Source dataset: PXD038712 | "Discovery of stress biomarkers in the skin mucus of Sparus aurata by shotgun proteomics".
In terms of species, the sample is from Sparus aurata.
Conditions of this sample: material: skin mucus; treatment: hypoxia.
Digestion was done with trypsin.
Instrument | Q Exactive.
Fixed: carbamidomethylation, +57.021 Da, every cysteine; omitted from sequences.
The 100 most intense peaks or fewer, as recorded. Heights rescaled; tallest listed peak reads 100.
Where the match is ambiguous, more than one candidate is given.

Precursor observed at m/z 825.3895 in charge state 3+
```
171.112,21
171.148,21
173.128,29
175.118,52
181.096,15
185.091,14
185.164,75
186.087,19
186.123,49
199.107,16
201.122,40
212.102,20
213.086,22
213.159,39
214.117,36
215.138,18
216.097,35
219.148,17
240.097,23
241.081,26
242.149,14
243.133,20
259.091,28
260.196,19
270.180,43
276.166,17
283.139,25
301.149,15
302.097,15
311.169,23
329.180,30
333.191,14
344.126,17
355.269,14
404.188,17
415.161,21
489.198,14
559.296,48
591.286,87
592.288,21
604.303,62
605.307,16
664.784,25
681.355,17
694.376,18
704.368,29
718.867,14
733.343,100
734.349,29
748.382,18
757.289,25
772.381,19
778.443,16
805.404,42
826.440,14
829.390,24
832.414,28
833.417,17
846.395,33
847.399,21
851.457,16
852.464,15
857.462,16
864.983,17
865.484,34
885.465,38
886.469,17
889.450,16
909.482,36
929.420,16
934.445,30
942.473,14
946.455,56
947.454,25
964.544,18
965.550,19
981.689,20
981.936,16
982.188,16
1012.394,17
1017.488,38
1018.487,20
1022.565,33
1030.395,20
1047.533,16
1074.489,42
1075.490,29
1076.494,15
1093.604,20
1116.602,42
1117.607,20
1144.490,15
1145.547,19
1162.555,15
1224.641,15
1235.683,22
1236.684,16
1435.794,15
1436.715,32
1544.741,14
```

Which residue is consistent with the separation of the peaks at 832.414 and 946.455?
The gap comes to 114.041. The residue that fits is asparagine (N), residue mass 114.043.

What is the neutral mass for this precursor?
Computed: 2473.147 Da. Method: (m/z − 1.00728) × 3.

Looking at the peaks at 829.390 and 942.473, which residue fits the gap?
The gap is 113.083, which matches leucine or isoleucine (L/I), residue mass 113.084.

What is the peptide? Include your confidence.
ISQLEEELEEEQANVESLNDR [99%]

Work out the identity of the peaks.
y6 at 733.343; y5 at 604.303; y8 at 946.455; y1 at 175.118; b2 at 201.122; y9 at 1017.488; b3 at 329.180; y6 M+1 at 734.349; a2 at 173.128; y7 at 832.414; y8 M+1 at 947.454; b7 at 829.390; b3-H2O at 311.169; y9 M+1 at 1018.487; y10 at 1145.547; y7 M+1 at 833.417; y3 at 404.188; y8-NH3 at 929.420; y5 M+1 at 605.307; b8 at 942.473
Another precursor seems to contribute: VKGDVDASLPTIEGDMKGPEVDIEGPEFDIK, 4+, precursor 825.90. Ions: y2 at 260.196; y6 at 748.382; b8 at 772.381; y7 at 805.404; b9 at 885.465; y8 at 934.445; y9 at 1047.533; y10 at 1162.555; y14 at 1544.741